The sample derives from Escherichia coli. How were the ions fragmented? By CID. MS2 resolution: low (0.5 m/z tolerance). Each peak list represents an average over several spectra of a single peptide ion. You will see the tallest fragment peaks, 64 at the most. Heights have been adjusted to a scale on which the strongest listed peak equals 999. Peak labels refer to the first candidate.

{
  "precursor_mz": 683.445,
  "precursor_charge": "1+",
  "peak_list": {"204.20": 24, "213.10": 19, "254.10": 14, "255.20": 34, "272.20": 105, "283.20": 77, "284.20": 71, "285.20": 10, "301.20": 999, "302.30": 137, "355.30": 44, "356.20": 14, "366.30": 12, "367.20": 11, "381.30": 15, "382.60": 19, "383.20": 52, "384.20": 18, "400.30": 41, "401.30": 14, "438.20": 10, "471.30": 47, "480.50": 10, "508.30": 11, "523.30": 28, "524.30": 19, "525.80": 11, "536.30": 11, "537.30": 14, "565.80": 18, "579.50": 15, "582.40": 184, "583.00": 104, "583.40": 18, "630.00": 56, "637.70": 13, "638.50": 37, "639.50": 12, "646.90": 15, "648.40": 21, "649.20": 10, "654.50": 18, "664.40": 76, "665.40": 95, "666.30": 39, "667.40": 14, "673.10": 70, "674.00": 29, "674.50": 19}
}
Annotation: 301.20 y3, 400.30 y4, 471.30 y5, 283.20 y3-H2O, 665.40 precursor-H2O, 401.30 y4 13C
Ranking:
* VIAVPGK [99%]
Calculated monoisotopic mass: 682.4378 Da | Share of listed intensity explained: 46% | Protein's organism: Escherichia coli